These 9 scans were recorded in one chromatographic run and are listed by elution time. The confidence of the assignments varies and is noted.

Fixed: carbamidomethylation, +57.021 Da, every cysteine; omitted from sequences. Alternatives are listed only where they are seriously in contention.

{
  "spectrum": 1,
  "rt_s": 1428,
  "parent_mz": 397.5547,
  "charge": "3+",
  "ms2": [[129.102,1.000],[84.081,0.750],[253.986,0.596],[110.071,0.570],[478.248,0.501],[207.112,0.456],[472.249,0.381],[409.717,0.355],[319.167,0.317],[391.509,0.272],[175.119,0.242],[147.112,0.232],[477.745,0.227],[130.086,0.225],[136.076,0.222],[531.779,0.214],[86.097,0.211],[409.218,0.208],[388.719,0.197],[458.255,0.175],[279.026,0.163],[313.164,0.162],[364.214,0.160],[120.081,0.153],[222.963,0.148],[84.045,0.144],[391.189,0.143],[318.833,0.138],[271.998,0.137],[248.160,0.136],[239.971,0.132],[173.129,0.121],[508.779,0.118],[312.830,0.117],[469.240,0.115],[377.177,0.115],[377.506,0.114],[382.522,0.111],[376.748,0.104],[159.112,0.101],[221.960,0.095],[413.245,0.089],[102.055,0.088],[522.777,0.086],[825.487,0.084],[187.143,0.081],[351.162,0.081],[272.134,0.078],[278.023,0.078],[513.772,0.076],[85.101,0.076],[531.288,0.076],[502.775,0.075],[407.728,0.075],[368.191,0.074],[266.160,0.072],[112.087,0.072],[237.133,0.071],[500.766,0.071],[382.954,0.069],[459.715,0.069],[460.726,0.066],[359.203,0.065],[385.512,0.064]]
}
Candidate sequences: {"SLRRAETETK": "fairly high, 90%"}
Modifications: none
Formula: C48H87N17O18
Calculated monoisotopic mass: 1189.6415 Da
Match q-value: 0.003
Order not shown by the fragments: S1-E6
Assigned peaks:
| m/z | ion |
|---|---|
| 84.045 | immonium E-18 |
| 84.081 | immonium K-17 |
| 86.097 | immonium L/I |
| 102.055 | immonium E |
| 112.087 | immonium R-17 |
| 129.102 | y1-18 |
| 130.086 | y1-17 |
| 147.112 | y1 |
| 173.129 | a2 |
| 248.160 | y2 |
| 407.728 | b7^2 |
| 472.249 | b8^2 |
| 478.248 | y4 |
| 513.772 | b9-18^2 |
| 522.777 | b9^2 |

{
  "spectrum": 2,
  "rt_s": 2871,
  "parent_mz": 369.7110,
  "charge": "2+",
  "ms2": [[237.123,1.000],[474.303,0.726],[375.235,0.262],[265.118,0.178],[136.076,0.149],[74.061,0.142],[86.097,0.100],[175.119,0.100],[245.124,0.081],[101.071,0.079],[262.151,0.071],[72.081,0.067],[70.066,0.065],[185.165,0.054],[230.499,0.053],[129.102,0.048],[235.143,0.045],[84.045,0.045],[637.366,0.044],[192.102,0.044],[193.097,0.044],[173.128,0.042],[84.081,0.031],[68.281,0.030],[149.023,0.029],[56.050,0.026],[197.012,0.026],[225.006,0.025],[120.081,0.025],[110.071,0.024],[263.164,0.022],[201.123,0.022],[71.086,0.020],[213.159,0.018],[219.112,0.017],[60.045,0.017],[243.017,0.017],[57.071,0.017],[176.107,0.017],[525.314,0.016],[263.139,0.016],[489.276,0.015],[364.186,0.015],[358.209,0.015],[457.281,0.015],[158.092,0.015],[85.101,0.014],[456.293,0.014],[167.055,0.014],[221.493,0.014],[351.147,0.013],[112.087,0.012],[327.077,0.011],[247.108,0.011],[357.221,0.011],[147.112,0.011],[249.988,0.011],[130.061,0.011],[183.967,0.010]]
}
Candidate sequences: no confident match

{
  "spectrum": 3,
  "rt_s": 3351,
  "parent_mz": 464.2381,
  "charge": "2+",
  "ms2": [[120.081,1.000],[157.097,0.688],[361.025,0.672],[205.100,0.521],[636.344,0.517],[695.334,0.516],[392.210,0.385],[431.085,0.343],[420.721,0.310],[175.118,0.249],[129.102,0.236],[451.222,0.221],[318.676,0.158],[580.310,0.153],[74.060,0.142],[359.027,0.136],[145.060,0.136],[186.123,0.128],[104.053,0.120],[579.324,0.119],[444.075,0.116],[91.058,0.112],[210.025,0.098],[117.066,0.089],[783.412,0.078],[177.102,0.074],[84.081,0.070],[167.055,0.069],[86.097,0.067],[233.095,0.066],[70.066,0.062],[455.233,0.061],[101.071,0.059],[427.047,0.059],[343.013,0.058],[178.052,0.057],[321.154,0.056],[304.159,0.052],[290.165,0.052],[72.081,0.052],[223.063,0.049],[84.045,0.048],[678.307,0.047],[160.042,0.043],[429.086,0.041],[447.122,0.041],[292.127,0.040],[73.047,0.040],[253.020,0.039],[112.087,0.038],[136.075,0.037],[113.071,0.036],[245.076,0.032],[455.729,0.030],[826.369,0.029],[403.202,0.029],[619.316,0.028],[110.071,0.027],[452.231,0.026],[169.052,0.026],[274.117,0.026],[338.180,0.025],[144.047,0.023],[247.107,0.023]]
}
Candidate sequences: {"SGFGKFER": "high, 99%"}
Modifications: none
Formula: C42H62N12O12
Calculated monoisotopic mass: 926.4610 Da
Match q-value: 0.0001
Order not shown by the fragments: K5-F6
Assigned peaks:
| m/z | ion |
|---|---|
| 84.045 | immonium E-18 |
| 84.081 | immonium K-17 |
| 112.087 | immonium R-17 |
| 117.066 | a2 |
| 120.081 | immonium F |
| 145.060 | b2 |
| 175.118 | y1 |
| 274.117 | b3-18 |
| 290.165 | y4^2 |
| 292.127 | b3 |
| 304.159 | y2 |
| 318.676 | y5^2 |
| 392.210 | y6^2 |
| 420.721 | y7^2 |
| 455.233 | parent-18^2 |
| 579.324 | y4 |
| 619.316 | y5-17 |
| 636.344 | y5 |
| 783.412 | y6 |

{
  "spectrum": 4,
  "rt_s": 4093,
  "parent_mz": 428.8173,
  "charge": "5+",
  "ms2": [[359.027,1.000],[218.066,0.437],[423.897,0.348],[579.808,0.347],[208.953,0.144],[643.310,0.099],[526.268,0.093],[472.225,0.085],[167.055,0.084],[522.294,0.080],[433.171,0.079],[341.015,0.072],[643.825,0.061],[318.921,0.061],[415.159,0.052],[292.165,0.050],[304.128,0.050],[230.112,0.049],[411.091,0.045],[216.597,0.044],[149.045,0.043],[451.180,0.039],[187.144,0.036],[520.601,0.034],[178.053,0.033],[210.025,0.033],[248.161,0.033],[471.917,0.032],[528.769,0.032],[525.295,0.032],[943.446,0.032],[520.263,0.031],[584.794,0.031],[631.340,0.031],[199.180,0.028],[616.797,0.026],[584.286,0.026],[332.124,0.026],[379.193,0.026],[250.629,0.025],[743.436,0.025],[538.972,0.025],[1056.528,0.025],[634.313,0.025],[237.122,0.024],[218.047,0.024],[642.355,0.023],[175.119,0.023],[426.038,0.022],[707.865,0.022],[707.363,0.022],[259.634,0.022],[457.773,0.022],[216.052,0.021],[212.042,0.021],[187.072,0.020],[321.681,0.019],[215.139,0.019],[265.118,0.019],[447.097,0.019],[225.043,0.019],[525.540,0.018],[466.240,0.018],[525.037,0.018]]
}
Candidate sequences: {"EGYTIYKTQLGEDHEKTK": "high, 99%"}
Modifications: none
Formula: C94H146N24O33
Calculated monoisotopic mass: 2139.0484 Da
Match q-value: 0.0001
Order not shown by the fragments: E1-G2, Y3-T4, T8-Q9, G11-E12, H14-K16, T17-K18
Assigned peaks:
| m/z | ion |
|---|---|
| 187.072 | b2 |
| 248.161 | y2 |
| 321.681 | y5^2 |
| 332.124 | b3-18 |
| 379.193 | y6^2 |
| 433.171 | b4-18 |
| 451.180 | b4 |
| 471.917 | y12^3 |
| 472.225 | y8^2 |
| 520.263 | y9-17^2 |
| 526.268 | y13^3 |
| 528.769 | y9^2 |
| 584.286 | y10-17^2 |
| 634.313 | y11-18^2 |
| 642.355 | y5 |
| 643.310 | y11^2 |
| 707.363 | y12^2 |
| 707.865 | y12^2+i |
| 943.446 | y8 |
| 1056.528 | y9 |

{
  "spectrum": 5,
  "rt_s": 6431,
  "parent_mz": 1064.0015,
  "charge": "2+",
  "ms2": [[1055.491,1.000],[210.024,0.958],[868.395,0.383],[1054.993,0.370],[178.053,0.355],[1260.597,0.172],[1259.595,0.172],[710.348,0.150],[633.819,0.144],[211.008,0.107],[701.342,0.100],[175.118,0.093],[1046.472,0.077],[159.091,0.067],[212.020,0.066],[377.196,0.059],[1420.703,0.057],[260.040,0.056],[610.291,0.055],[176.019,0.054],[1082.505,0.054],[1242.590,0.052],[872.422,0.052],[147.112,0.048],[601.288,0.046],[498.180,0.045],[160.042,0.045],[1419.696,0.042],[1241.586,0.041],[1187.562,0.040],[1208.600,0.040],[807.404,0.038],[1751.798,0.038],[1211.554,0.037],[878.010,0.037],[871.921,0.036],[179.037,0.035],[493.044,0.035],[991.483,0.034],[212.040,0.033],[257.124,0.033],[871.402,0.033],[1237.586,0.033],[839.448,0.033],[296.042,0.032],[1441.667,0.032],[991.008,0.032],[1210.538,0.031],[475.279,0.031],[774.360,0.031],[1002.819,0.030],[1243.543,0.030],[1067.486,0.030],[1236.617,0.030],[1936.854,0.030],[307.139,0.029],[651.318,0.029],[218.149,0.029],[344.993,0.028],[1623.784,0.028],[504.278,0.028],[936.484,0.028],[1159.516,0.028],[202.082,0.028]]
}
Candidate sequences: {"QQEEVFRNLDAQYEMAR": "fairly high, 90%"}
Modifications: none
Formula: C90H139N27O31S
Calculated monoisotopic mass: 2125.9851 Da
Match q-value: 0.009
Order not shown by the fragments: E3-R7, N8-D10, A11-E14, M15-A16
Assigned peaks:
| m/z | ion |
|---|---|
| 175.118 | y1 |
| 257.124 | b2 |
| 377.196 | y3 |
| 498.180 | b4-17 |
| 868.395 | y7 |
| 1054.993 | parent-18^2 |
| 1055.491 | parent-17^2 |
| 1210.538 | y10 |
| 1241.586 | b10-18 |
| 1242.590 | b10-18+i |
| 1259.595 | b10 |
| 1260.597 | b10+i |
| 1441.667 | b12-17 |

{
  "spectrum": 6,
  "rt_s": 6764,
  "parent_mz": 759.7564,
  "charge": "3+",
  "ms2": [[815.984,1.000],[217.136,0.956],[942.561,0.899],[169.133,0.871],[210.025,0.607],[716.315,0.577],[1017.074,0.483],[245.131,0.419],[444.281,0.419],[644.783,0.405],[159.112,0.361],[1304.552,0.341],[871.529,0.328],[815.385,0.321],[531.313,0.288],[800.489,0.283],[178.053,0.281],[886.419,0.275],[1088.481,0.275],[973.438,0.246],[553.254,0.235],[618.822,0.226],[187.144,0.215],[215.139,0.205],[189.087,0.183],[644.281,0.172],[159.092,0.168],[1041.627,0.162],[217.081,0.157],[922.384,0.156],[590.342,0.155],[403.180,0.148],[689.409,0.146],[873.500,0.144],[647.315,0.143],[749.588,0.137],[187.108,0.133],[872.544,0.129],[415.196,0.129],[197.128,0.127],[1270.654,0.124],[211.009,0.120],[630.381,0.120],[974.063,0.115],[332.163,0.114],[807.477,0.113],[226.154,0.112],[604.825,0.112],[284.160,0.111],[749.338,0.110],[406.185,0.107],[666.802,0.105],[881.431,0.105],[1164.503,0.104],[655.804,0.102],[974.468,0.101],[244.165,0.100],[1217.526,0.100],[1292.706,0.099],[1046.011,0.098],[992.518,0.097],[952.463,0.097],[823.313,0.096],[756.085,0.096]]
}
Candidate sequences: {"LMSTVDPKLNHVAAGLVSPSLK": "high, 99%"}
Modifications: none
Formula: C101H173N27O30S
Calculated monoisotopic mass: 2276.2562 Da
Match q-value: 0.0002
Order not shown by the fragments: L1-M2, T4-V5, P7-H11, G15-L16, P19-K22
Assigned peaks:
| m/z | ion |
|---|---|
| 159.112 | int(VS-28) |
| 187.108 | int(VS) |
| 189.087 | int(ST) |
| 217.136 | a2 |
| 226.154 | int(PK) |
| 245.131 | b2 |
| 284.160 | int(VSP) |
| 332.163 | b3 |
| 403.180 | int(STVD) |
| 415.196 | b4-18 |
| 444.281 | y4 |
| 531.313 | y5 |
| 590.342 | int(PKLNH) |
| 618.822 | b11^2 |
| 630.381 | y6 |
| 689.409 | int(PKLNHV) |
| 800.489 | y8 |
| 807.477 | y16-17^2 |
| 815.984 | y16^2 |
| 871.529 | y9 |
| 873.500 | y17^2 |
| 942.561 | y10 |
| 1017.074 | y20^2 |
| 1041.627 | y11 |
Further peaks fit a co-eluting peptide: LTSEDSAVYFCAR (2+), giving b2 215.139, y3 406.185, y4 553.254, y5 716.315, y6 815.385, y7 886.419, y9 1088.481, y10 1217.526, y11 1304.552

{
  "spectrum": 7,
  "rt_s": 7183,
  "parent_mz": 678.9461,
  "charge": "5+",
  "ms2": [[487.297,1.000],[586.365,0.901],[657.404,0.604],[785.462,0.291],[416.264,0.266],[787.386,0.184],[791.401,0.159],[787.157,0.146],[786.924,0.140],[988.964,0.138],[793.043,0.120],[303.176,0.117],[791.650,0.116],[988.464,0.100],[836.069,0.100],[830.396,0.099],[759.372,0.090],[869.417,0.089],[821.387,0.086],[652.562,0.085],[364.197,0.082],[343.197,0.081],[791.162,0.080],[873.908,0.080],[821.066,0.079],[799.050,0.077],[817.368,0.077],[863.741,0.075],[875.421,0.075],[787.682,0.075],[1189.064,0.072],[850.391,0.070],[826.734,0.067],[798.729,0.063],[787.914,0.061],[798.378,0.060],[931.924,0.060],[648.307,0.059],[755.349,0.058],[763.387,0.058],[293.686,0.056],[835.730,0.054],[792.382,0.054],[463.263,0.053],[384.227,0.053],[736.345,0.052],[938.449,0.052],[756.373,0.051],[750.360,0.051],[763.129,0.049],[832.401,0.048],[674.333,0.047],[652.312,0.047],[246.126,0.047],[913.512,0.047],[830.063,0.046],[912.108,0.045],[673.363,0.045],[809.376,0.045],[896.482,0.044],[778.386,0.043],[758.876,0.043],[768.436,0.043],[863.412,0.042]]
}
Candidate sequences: {"TQLGEDHEKTKESSEYLKCLTQQAVALQR": "fairly high, 90%"}
Modifications: only the fixed ones
Formula: C143H236N42O51S
Calculated monoisotopic mass: 3389.6885 Da
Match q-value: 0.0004
Order not shown by the fragments: T1-L3, G4-E15, K18-C19, Q28-R29
Assigned peaks:
| m/z | ion |
|---|---|
| 293.686 | y5^2 |
| 303.176 | y2 |
| 343.197 | b3 |
| 416.264 | y3 |
| 487.297 | y4 |
| 586.365 | y5 |
| 657.404 | y6 |
| 755.349 | b19^3 |
| 768.436 | y7-17 |
| 785.462 | y7 |
| 793.043 | b20^3 |
| 826.734 | b21^3 |
| 850.391 | b15^2 |
| 869.417 | b22^3 |
| 896.482 | y8-17 |
| 912.108 | b23^3 |
| 913.512 | y8 |
| 931.924 | b16^2 |
| 988.464 | b17^2 |
| 988.964 | b17^2+i |
| 1189.064 | b20^2 |

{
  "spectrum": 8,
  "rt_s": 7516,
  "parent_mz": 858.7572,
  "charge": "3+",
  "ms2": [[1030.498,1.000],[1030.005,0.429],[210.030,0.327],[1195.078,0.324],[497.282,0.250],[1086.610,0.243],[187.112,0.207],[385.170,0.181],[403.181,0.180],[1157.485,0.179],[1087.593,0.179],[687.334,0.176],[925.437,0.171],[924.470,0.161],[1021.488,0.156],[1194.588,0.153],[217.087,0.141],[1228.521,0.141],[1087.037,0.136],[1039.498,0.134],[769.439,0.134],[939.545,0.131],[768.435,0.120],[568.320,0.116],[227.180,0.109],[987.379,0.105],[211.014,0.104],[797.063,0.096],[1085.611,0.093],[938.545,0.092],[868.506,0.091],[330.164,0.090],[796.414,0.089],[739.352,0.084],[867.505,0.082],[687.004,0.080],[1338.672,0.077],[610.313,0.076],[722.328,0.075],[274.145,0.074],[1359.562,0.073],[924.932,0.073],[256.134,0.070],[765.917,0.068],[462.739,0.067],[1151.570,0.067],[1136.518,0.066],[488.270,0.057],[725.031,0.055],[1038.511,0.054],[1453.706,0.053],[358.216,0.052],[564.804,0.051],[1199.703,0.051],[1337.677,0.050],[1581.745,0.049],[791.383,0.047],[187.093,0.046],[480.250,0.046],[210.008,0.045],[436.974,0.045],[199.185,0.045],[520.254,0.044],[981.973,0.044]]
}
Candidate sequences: {"SVSELPIMHQDWLNGKEFKCR": "high, 99%"}
Modifications: only the fixed ones
Formula: C113H176N32O33S2
Calculated monoisotopic mass: 2573.2519 Da
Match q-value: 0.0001
Order not shown by the fragments: S1-V2, S3-E4, P6-I7, M8-D11, W12-L13, G15-K16, F18-R21
Assigned peaks:
| m/z | ion |
|---|---|
| 330.164 | int(SEL) |
| 385.170 | b4-18 |
| 403.181 | b4 |
| 462.739 | y7^2 |
| 610.313 | y4 |
| 722.328 | y5-17 |
| 739.352 | y5 |
| 924.470 | y7 |
| 924.932 | y14^2 |
| 1021.488 | y8-17 |
| 1030.005 | y16^2 |
| 1030.498 | y16^2+i |
| 1038.511 | y8 |
| 1194.588 | y19^2 |
| 1337.677 | y10 |
| 1338.672 | y10+i |
Further peaks fit a co-eluting peptide: SSGPTSLFAVTVAPPGAR (2+), giving y5 497.282, y6 568.320, y8 768.435, y9 867.505, y10 938.545, y11 1085.611

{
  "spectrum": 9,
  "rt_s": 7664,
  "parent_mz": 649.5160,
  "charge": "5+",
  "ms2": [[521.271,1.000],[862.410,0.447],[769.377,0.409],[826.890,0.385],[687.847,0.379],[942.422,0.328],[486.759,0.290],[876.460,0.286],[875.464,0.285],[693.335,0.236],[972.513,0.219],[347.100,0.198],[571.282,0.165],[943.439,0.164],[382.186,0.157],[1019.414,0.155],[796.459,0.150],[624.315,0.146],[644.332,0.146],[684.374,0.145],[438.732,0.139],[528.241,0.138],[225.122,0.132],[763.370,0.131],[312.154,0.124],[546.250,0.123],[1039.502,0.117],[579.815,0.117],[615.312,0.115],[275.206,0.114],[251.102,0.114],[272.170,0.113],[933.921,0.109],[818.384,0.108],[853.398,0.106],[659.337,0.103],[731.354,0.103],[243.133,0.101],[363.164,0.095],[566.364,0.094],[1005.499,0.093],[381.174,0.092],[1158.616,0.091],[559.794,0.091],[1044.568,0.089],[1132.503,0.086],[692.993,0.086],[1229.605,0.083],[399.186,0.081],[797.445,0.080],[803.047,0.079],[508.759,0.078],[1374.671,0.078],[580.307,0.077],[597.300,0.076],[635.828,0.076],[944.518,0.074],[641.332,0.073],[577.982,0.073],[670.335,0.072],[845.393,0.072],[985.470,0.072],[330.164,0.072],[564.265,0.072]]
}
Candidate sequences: {"ELSSFIQKGQELCADYSENTFTEYKKK": "high, 99%"}
Modifications: only the fixed ones
Formula: C143H219N35O49S
Calculated monoisotopic mass: 3242.5442 Da
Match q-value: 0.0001
Taxon: Bos taurus
Order not shown by the fragments: E1-L2, S4-F5, I6-Q10, T20-F21, T22-E23, Y24-K25
Assigned peaks:
| m/z | ion |
|---|---|
| 225.122 | b2-18 |
| 243.133 | b2 |
| 251.102 | int(YS) |
| 275.206 | y2 |
| 312.154 | b3-18 |
| 330.164 | b3 |
| 347.100 | int(CAD) |
| 363.164 | int(NTF) |
| 399.186 | b4-18 |
| 486.759 | b9-18^2 |
| 546.250 | b5-18 |
| 559.794 | b10^2 |
| 564.265 | b5 |
| 566.364 | y4 |
| 579.815 | y9^2 |
| 615.312 | b11-18^2 |
| 624.315 | b11^2 |
| 644.332 | y10^2 |
| 659.337 | b6-18 |
| 687.847 | y11^2 |
| 769.377 | y12^2 |
| 796.459 | y6 |
| 818.384 | y13-17^2 |
| 826.890 | y13^2 |
| 845.393 | b15-17^2 |
| 853.398 | y14-18^2 |
| 862.410 | y14^2 |
| 942.422 | y15^2 |
| 972.513 | b9-18 |
| 1044.568 | y8 |
| 1158.616 | y9 |
| 1229.605 | b11-18 |

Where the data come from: The study's record names Homo sapiens and Mus musculus. The proteins had been digested by trypsin. For these measurements the instrument was Q Exactive.